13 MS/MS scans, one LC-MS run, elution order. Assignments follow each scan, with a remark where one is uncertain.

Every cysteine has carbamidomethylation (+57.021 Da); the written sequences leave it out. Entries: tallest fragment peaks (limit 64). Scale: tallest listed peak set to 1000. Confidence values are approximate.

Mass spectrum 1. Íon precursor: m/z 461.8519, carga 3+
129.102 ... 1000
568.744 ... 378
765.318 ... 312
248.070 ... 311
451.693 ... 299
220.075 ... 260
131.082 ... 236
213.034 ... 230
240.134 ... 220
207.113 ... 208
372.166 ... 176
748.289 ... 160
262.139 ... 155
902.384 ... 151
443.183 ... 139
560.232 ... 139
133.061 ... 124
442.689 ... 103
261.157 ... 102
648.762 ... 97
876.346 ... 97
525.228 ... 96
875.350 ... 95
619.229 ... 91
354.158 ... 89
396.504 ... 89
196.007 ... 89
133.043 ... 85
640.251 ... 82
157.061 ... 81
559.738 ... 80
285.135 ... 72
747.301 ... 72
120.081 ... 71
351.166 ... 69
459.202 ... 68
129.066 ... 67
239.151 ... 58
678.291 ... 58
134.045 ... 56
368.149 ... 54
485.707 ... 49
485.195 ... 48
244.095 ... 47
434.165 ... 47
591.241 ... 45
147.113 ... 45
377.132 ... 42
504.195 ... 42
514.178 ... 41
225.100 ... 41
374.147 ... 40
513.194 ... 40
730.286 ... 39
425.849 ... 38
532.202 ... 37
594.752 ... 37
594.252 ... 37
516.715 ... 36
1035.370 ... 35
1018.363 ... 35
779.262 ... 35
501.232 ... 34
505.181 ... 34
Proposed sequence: SCSFHSCQQKN[Deamidated]
Est. probability: 60%
Also possible: SCSFHSCQQ[Deamidated]KN - 25%; SCSFHSCQ[Deamidated]QKN - 15%
These differ only in where the modification sits.
Fragment assignments under the best match:
120.081,Imm-F
133.043,Imm-C(cam)
134.045,y(1)
220.075,a(2)
225.100,internal HS
248.070,b(2)
262.139,y(2)
285.135,internal FH
354.158,internal SFH-H2O
372.166,internal SFH
442.689,y(7)-H2O^2
443.183,y(7)-NH3^2
451.693,y(7)^2
459.202,internal SFHS
501.232,y(4)-NH3
516.715,y(8)-NH3^2
525.228,y(8)^2
559.738,y(9)-H2O^2
560.232,y(9)-NH3^2
568.744,y(9)^2
619.229,b(5)
640.251,y(10)-NH3^2
648.762,y(10)^2
678.291,y(5)
748.289,y(6)-NH3
765.318,y(6)
902.384,y(7)

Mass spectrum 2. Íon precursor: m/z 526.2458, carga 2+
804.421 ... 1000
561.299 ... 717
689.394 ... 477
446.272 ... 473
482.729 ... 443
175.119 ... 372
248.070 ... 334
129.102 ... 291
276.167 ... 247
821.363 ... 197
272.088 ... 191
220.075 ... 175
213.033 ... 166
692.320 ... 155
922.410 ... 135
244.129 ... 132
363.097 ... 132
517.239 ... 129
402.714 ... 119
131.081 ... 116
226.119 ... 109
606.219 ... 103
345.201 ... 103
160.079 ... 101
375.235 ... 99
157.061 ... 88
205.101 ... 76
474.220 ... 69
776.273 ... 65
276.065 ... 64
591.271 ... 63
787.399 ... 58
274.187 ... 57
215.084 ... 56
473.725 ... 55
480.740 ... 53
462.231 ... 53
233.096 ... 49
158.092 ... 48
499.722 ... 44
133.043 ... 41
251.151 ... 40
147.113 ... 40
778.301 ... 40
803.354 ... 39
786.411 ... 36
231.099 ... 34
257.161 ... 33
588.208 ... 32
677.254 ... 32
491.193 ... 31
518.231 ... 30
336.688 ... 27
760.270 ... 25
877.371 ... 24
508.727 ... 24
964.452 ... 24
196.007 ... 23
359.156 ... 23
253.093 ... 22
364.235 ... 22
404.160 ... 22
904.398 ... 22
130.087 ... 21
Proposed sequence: SCDKDATVR
Est. probability: 99%
Also possible: none found
Formula: C40H70N14O17S
Share of listed intensity explained: 68%
Cleavage: one end was not made by the enzyme
Order not fixed by the main ion series: none
Fragment assignments:
133.043,Imm-C(cam)
158.092,y(1)-NH3
175.119,y(1)
220.075,a(2)
244.129,internal DK
248.070,b(2)
257.161,y(2)-NH3
274.187,y(2)
276.065,internal CD
336.688,y(6)-NH3^2
345.201,y(6)^2
359.156,internal DKD
363.097,b(3)
375.235,y(3)
402.714,y(7)^2
404.160,internal CDK
446.272,y(4)
473.725,y(8)-H2O^2
474.220,y(8)-NH3^2
482.729,y(8)^2
491.193,b(4)
517.239,parent-H2O^2
561.299,y(5)
588.208,b(5)-H2O
606.219,b(5)
677.254,b(6)
689.394,y(6)
778.301,b(7)
786.411,y(7)-H2O
787.399,y(7)-NH3
804.421,y(7)
877.371,b(8)
964.452,y(8)

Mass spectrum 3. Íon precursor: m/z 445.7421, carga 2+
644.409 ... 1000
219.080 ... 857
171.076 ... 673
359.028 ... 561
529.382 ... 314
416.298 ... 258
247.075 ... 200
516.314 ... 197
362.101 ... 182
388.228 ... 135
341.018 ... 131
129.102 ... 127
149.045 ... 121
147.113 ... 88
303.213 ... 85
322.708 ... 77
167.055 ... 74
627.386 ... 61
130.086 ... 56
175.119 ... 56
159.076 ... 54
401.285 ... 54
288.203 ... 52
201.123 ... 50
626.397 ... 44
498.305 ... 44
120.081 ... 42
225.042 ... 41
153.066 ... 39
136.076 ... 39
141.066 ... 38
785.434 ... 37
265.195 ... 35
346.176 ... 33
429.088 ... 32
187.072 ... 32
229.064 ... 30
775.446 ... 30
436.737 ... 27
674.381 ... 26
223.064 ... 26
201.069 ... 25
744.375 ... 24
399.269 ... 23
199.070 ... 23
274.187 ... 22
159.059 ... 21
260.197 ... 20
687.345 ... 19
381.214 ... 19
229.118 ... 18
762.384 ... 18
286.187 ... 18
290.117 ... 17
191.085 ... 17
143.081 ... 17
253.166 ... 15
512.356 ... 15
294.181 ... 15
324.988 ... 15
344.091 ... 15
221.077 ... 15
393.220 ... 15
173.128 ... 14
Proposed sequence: DMDIIRK
Est. probability: 99%
Also possible: none found
Formula: C37H67N11O12S
Share of listed intensity explained: 59%
Cleavage: one end was not made by the enzyme
Order not fixed by the main ion series: none
Fragment assignments:
129.102,y(1)-H2O
130.086,y(1)-NH3
147.113,y(1)
201.123,internal DI-CO
219.080,a(2)
229.064,b(2)-H2O
229.118,internal DI
247.075,b(2)
265.195,y(4)^2
286.187,y(2)-NH3
303.213,y(2)
322.708,y(5)^2
344.091,b(3)-H2O
362.101,b(3)
388.228,y(6)^2
399.269,y(3)-NH3
416.298,y(3)
436.737,parent-H2O^2
498.305,internal DIIR
512.356,y(4)-NH3
529.382,y(4)
626.397,y(5)-H2O
627.386,y(5)-NH3
644.409,y(5)
744.375,b(6)
775.446,y(6)

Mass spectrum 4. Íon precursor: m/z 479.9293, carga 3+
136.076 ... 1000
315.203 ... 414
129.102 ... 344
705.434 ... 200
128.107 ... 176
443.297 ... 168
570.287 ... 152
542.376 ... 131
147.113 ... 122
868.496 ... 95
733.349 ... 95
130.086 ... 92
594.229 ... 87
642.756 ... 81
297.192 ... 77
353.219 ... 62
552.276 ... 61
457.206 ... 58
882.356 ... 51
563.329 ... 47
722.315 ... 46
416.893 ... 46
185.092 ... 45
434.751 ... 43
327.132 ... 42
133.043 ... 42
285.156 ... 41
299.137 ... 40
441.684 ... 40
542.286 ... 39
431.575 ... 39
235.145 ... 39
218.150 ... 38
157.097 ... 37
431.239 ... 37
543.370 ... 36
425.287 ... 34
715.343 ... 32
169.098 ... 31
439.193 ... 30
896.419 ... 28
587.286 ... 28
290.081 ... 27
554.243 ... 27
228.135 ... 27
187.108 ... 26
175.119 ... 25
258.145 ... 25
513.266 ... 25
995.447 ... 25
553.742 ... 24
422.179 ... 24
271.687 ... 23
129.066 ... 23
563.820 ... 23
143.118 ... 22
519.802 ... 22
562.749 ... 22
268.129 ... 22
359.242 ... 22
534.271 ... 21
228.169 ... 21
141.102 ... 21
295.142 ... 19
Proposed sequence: GAT[Dehydrated]TSGLYYVKPAK
Est. probability: 45%
Also possible: GATT[Dehydrated]SGLYYVKPAK - 40%
These differ only in where the modification sits.
Fragment assignments under the best match:
129.066,b(2)
129.102,y(1)-H2O
130.086,y(1)-NH3
136.076,Imm-Y
141.102,internal PA-CO
147.113,y(1)
157.097,internal T[Dehydrated]T-CO
169.098,internal PA
185.092,internal T[Dehydrated]T
218.150,y(2)
228.169,internal VK
258.145,internal SGL
271.687,y(5)^2
295.142,b(4)-H2O
297.192,y(3)-H2O
299.137,internal YY-CO
315.203,y(3)
327.132,internal YY
353.219,y(6)^2
425.287,y(4)-H2O
434.751,y(7)^2
439.193,b(6)-H2O
443.297,y(4)
457.206,b(6)
519.802,y(9)^2
542.376,y(5)
552.276,b(7)-H2O
563.329,y(10)^2
570.287,b(7)
705.434,y(6)
715.343,b(8)-H2O
733.349,b(8)
868.496,y(7)
896.419,b(9)

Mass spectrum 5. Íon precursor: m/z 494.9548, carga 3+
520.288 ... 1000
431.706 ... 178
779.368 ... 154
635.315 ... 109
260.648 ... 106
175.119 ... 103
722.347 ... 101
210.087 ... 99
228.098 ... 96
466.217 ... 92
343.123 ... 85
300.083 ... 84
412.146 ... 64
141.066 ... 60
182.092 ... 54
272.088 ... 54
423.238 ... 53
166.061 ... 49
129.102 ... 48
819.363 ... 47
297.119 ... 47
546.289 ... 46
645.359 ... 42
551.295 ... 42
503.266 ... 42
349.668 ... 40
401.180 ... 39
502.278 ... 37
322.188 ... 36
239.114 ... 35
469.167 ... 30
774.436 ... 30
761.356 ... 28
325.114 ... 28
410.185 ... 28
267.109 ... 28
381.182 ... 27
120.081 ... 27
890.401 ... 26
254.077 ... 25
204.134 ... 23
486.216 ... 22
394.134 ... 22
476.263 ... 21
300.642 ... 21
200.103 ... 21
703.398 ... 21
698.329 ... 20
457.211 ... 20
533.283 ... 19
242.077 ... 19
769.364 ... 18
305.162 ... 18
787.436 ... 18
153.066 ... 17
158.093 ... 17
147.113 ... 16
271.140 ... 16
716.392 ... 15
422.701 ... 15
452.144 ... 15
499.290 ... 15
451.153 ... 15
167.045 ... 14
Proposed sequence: [Acetyl]-NKITPLAEEVKAK
Est. probability: 30%
Also possible: none found
Fragment assignments:
129.102,y(1)-H2O
147.113,y(1)
499.290,b(4)
703.398,y(6)
774.436,y(7)

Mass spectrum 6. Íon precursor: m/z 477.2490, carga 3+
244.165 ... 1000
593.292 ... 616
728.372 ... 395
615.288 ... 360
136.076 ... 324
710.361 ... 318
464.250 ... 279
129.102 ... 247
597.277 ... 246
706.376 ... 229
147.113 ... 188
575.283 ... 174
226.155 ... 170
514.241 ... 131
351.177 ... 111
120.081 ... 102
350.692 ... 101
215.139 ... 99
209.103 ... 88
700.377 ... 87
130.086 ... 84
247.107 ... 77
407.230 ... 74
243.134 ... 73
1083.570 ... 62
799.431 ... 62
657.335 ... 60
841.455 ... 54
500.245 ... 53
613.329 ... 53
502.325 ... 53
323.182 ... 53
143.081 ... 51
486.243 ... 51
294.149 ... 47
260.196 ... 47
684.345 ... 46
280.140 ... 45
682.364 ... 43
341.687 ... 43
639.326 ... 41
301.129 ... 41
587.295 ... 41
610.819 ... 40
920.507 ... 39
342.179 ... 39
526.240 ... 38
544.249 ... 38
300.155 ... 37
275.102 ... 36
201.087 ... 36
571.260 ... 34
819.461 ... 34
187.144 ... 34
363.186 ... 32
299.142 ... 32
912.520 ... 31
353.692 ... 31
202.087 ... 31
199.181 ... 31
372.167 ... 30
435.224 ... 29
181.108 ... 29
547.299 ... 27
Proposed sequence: AT[Dehydrated]YAELSVLHSEK
Est. probability: 25%
Also possible: ATYAE[Dehydrated]LSVLHSEK - 10%
These differ only in where the modification sits.
Fragment assignments under the best match:
129.102,y(1)-H2O
130.086,y(1)-NH3
136.076,Imm-Y
147.113,y(1)
363.186,y(3)
500.245,y(4)
613.329,y(5)
799.431,y(7)
912.520,y(8)

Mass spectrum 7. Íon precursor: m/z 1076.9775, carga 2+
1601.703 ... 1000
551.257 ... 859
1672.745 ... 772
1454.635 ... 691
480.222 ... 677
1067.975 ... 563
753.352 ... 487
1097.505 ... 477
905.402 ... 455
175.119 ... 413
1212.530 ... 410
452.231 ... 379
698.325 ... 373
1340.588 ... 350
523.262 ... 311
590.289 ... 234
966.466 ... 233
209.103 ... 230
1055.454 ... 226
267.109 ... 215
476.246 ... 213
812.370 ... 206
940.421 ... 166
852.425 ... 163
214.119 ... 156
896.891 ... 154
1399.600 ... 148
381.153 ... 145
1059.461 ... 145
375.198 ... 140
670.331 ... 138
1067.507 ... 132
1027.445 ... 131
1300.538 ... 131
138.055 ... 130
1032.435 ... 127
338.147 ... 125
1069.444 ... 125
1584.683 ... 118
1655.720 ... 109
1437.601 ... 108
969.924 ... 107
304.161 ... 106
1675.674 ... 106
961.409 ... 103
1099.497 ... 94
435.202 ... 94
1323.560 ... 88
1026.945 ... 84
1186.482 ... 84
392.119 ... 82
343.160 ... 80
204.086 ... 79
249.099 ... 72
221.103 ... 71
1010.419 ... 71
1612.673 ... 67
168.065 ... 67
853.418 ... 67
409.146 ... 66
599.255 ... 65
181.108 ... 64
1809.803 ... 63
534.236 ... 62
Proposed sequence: VNEHAFNQDMNVYNTAER as its M+1 isotope
Est. probability: 99%
Also possible: none found
Formula: C90H134N28O32S
Share of listed intensity explained: 86%
Order not fixed by the main ion series: none
Fragment assignments:
175.119,y(1)
181.108,internal HA-CO
209.103,internal HA
214.119,b(2)
249.099,internal EH-H2O
267.109,internal EH
304.161,y(2)
338.147,internal EHA
343.160,b(3)
375.198,y(3)
381.153,internal NEH
476.246,y(4)
480.222,b(4)
523.262,a(5)
534.236,b(5)-NH3
551.257,b(5)
590.289,y(5)
670.331,a(6)
698.325,b(6)
753.352,y(6)
812.370,b(7)
852.425,y(7)
896.891,y(15)-NH3^2
905.402,y(15)^2
940.421,b(8)
961.409,y(16)-NH3^2
966.466,y(8)
969.924,y(16)^2
1026.945,y(17)^2
1027.445,y(17)^2 isotope
1055.454,b(9)
1067.975,parent-NH3^2
1097.505,y(9)
1212.530,y(10)
1300.538,b(11)
1323.560,y(11)-NH3
1340.588,y(11)
1399.600,b(12)
1437.601,y(12)-NH3
1454.635,y(12)
1584.683,y(13)-NH3
1601.703,y(13)
1655.720,y(14)-NH3
1672.745,y(14)
1809.803,y(15)

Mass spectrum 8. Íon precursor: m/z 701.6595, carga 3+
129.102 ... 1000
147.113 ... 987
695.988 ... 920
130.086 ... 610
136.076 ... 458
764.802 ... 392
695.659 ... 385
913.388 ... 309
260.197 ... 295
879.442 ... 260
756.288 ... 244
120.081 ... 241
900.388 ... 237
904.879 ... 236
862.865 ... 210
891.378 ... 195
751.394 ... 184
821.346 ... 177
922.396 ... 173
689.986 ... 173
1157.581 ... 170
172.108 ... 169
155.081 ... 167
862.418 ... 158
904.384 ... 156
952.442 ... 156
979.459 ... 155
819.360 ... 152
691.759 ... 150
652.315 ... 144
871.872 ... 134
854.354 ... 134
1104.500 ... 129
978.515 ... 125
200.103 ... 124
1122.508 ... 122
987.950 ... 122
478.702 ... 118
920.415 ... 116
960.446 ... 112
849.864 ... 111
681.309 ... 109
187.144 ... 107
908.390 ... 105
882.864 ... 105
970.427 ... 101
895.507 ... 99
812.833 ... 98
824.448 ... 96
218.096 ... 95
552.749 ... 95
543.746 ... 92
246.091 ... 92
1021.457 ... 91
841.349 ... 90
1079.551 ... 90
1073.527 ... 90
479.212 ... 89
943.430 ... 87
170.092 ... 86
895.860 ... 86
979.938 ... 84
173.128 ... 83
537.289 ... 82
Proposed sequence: none found

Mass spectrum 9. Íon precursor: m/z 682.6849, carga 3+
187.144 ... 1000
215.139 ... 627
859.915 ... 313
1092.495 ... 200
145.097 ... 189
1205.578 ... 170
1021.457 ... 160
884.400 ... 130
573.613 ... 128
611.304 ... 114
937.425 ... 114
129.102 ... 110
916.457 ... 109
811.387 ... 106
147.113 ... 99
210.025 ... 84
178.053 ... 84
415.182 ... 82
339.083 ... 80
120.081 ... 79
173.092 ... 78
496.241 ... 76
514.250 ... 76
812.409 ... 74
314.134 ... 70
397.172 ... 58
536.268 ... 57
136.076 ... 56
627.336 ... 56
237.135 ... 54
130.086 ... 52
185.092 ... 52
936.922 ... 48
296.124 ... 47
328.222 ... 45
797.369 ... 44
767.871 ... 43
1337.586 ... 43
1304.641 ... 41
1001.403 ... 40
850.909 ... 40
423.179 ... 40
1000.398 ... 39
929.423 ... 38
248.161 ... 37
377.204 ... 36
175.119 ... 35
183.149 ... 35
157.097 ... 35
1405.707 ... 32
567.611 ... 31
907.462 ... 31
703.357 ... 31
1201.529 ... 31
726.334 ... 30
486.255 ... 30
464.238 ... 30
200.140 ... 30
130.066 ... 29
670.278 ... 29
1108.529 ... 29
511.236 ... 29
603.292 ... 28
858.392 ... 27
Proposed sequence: TILPSETVIAHSADFSTEK
Est. probability: 99%
Also possible: none found
Formula: C90H144N22O32
Share of listed intensity explained: 73%
Cleavage: one end was not made by the enzyme
Order not fixed by the main ion series: T1-I2, T17-E18
Fragment assignments:
120.081,Imm-F
129.102,y(1)-H2O
130.066,y(2)-NH3^2
130.086,y(1)-NH3
147.113,y(1)
157.097,internal PS-CO
185.092,internal PS
187.144,a(2)
215.139,b(2)
296.124,internal PSE-H2O
314.134,internal PSE
328.222,b(3)
377.204,y(3)
415.182,internal PSET
464.238,y(4)
511.236,y(9)^2
514.250,internal PSETV
573.613,y(16)^3
603.292,y(11)^2
611.304,y(5)
627.336,internal PSETVI
703.357,y(13)^2
726.334,y(6)
767.871,y(14)^2
797.369,y(7)
811.387,y(15)^2
850.909,y(16)-H2O^2
859.915,y(16)^2
884.400,y(8)
907.462,y(17)-H2O^2
916.457,y(17)^2
1021.457,y(9)
1092.495,y(10)
1205.578,y(11)
1304.641,y(12)
1405.707,y(13)

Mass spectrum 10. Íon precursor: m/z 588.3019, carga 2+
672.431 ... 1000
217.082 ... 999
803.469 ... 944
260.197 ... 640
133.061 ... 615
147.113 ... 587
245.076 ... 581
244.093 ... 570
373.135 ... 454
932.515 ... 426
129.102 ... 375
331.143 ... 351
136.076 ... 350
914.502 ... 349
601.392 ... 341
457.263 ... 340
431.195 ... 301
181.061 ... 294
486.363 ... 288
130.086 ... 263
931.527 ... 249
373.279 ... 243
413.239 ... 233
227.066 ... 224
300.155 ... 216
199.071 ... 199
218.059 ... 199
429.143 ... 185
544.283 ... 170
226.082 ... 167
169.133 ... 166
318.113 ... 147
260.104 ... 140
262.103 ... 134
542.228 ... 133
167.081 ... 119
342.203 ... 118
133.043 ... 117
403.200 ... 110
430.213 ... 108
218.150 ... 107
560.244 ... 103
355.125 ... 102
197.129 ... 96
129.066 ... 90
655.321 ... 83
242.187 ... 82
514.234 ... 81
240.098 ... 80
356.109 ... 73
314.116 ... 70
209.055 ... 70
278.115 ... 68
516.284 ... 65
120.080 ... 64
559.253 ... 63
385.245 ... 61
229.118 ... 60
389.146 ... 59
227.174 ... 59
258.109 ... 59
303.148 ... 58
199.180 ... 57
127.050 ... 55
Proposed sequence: DQQ[Deamidated]MADLILK
Est. probability: 98%
Also possible: none found
Formula: C50H86N12O18S
Share of listed intensity explained: 55%
Order not fixed by the main ion series: D1-Q2
Fragment assignments:
129.102,y(1)-H2O
130.086,y(1)-NH3
147.113,y(1)
199.180,internal LI-CO
226.082,b(2)-H2O
227.066,b(2)-NH3
227.174,internal LI
229.118,internal DL
242.187,y(2)-H2O
244.093,b(2)
258.109,internal QQ[Deamidated]
260.197,y(2)
300.155,internal ADL
318.113,internal MAD
342.203,internal DLI
355.125,b(3)-H2O
356.109,b(3)-NH3
373.135,b(3)
373.279,y(3)
389.146,internal QQ[Deamidated]M
413.239,internal ADLI
431.195,internal MADL
486.363,y(4)
601.392,y(5)
672.431,y(6)
803.469,y(7)
914.502,y(8)-H2O
932.515,y(8)

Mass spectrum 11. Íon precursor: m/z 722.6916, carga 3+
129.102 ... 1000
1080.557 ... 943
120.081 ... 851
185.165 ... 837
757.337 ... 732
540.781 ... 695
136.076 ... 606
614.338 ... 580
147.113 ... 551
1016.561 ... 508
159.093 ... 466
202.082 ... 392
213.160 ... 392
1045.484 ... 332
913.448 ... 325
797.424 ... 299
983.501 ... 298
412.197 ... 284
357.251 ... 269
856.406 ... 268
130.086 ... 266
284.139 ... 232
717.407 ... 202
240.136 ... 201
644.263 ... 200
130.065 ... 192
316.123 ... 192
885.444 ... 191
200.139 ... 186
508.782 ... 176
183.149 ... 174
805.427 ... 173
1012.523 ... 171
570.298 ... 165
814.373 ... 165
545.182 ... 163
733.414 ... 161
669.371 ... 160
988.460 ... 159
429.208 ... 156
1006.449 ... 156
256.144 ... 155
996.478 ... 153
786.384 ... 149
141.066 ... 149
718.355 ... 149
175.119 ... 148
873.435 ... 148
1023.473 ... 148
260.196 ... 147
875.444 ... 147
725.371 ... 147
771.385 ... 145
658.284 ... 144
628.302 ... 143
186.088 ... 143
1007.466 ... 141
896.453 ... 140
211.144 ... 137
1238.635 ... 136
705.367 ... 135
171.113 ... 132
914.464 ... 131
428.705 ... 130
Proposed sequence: IVGGDDAEVASAPWQVM[Oxidation]LYK as its M+1 isotope
Est. probability: 99%
Also possible: none found
Formula: C97H149N23O31S
Share of listed intensity explained: 54%
Order not fixed by the main ion series: I1-V2, G3-A7, S11-A12, M17-Y19
Fragment assignments:
129.102,y(1)-H2O
130.086,y(1)-NH3
136.076,Imm-Y
147.113,y(1)
159.093,Imm-W
171.113,internal VA
185.165,a(2)
213.160,b(2)
256.144,internal PW-CO
284.139,internal PW
412.197,internal PWQ
508.782,y(8)-CH4SO^2
540.781,y(8)^2
570.298,y(4)
628.302,b(7)
669.371,y(5)
757.337,b(8)
771.385,internal PWQVM[Oxidation]L
797.424,y(6)
856.406,b(9)
983.501,y(7)
1016.561,y(8)-CH4SO
1080.557,y(8)
1238.635,y(10)

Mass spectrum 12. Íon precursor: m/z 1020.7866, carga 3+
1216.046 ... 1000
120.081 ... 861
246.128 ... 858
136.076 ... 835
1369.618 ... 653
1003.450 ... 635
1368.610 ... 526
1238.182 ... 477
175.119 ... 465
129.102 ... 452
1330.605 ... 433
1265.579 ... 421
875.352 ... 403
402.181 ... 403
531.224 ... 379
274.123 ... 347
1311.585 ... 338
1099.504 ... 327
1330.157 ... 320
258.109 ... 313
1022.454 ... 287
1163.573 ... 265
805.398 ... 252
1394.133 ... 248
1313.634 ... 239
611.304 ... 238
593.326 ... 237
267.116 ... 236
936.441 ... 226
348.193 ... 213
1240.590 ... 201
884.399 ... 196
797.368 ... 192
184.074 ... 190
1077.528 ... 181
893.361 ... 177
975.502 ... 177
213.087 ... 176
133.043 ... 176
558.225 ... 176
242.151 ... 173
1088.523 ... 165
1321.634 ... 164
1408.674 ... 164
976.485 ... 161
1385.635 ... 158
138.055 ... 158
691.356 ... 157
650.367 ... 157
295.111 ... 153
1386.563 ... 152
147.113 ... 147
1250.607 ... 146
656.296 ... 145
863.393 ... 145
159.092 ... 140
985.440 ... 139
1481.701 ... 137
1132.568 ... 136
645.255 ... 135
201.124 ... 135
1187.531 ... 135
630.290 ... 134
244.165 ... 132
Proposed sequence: CLQEVGAETSFSTFLGPDYMNAMNSLR with a sodium ion in place of a proton (+21.982 Da) (unlocalised)
Est. probability: 90%
Also possible: none found
Fragment assignments:
120.081,Imm-F
133.043,a(1)
136.076,Imm-Y
175.119,y(1)
201.124,internal SL
213.087,internal PD
242.151,internal LQ
246.128,a(2)
258.109,internal QE
267.116,internal YM-CO
274.123,b(2)
295.111,internal YM
402.181,b(3)
531.224,b(4)
630.290,b(5)
656.296,y(11)^2
691.356,y(6)
805.398,y(7)
936.441,y(8)
1099.504,y(9)
1187.531,y(21)^2
1216.046,y(22)^2
1265.579,y(23)^2
1311.585,y(11)
1368.610,y(12)
1369.618,y(12) isotope
1394.133,y(25)^2
1481.701,y(13)

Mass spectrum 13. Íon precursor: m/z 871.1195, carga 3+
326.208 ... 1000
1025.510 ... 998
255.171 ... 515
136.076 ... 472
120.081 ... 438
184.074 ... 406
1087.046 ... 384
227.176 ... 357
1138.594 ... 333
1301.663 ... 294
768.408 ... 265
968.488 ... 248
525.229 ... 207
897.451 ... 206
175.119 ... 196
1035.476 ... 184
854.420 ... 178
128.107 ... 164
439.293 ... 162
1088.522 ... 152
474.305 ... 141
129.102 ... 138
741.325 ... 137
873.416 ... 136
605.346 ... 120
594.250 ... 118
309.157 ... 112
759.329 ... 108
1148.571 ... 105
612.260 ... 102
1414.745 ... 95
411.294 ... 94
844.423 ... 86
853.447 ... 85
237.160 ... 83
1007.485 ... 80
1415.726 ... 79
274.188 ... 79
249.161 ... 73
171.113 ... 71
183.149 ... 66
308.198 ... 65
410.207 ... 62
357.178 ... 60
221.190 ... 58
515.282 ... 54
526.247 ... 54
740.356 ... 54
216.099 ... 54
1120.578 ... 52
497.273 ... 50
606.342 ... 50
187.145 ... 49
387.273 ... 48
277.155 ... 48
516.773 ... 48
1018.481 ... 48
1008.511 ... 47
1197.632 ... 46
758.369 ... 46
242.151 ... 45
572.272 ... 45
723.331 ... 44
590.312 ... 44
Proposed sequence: [Acetyl]-LVALPPNTDSFLYLGAEYMSIVR
Est. probability: 85%
Also possible: none found
Formula: C121H187N27O35S
Share of listed intensity explained: 73%
Order not fixed by the main ion series: L1-V2, P5-F11
Fragment assignments:
120.081,Imm-F
128.107,a(1)
136.076,Imm-Y
171.113,internal VA
175.119,y(1)
216.099,internal NT
227.176,a(2)
237.160,b(2)-H2O
242.151,internal LGA
249.161,internal LY-CO
255.171,b(2)
274.188,y(2)
277.155,internal LY
308.198,b(3)-H2O
309.157,internal PPN
326.208,b(3)
387.273,y(3)
410.207,internal PPNT
411.294,a(4)
439.293,b(4)
474.305,y(4)
525.229,internal PPNTD
605.346,y(5)
612.260,internal PPNTDS
768.408,y(6)
897.451,y(7)
968.488,y(8)
1025.510,y(9)
1087.046,y(19)^2
1120.578,y(10)-H2O
1138.594,y(10)
1301.663,y(11)
1414.745,y(12)

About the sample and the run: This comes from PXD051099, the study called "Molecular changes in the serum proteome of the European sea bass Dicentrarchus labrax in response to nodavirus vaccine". The sample was obtained from Dicentrarchus labrax. Sample conditions: material: blood serum. Proteins were proteolysed with trypsin. Measured on Orbitrap Exploris 480.